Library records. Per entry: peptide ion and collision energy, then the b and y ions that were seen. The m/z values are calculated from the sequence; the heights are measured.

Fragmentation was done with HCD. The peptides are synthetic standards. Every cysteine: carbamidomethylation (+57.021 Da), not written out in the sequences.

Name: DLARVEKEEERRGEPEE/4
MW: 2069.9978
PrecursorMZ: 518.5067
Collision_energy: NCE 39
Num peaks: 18
148.060 35 y_1
229.118 8 b_2
374.156 8 y_3
436.715 14 y_7(2+)
456.257 10 b_4
501.236 19 y_8(2+)
565.757 14 y_9(2+)
566.624 10 b_14(3+)
591.290 4 y_14(3+)
598.975 4 b_15(3+)
614.970 100 y_15(3+)
630.279 9 y_10(2+)
641.989 5 b_16(3+)
652.664 13 y_16(3+)
684.367 4 b_6
694.326 11 y_11(2+)
758.847 5 y_12(2+)
808.382 10 y_13(2+)

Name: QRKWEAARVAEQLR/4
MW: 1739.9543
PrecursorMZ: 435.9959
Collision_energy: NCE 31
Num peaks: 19
285.167 4 b_2
291.175 4 y_7(3+)
300.174 6 b_4(2+)
342.858 1 b_8(3+)
364.696 3 b_5(2+)
400.214 1 b_6(2+)
413.262 15 b_3
416.262 3 y_3
435.733 39 b_7(2+)
443.574 1 y_11(3+)
471.778 36 y_8(2+)
486.272 3 y_12(3+)
507.296 100 y_9(2+)
538.306 7 y_13(3+)
563.317 10 b_9(2+)
571.817 65 y_10(2+)
616.341 4 y_5
664.857 8 y_11(2+)
715.410 2 y_6

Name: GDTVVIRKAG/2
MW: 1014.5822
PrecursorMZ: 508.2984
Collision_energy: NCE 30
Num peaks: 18
147.076 4 y_2
173.056 6 b_2
274.103 52 b_3
275.171 4 y_3
322.216 10 y_6(2+)
371.750 13 y_7(2+)
373.172 16 b_4
422.274 46 y_8(2+)
431.272 16 y_4
470.782 13 b_9(2+)
472.240 6 b_5
479.788 7 y_9(2+)
544.357 43 y_5
643.425 100 y_6
741.425 4 b_7
742.493 24 y_7
843.541 9 y_8
869.520 4 b_8

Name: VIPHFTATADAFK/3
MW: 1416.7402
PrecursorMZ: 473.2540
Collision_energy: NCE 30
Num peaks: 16
147.113 24 y_1
213.160 33 b_2
294.181 21 y_2
348.197 1 b_6(2+)
365.218 26 y_3
480.245 12 y_4
551.282 18 y_5
554.775 85 y_10(2+)
603.301 88 y_11(2+)
652.330 17 y_6
659.843 2 y_12(2+)
723.367 21 y_7
766.425 2 b_7
824.415 52 y_8
971.483 100 y_9
1108.542 6 y_10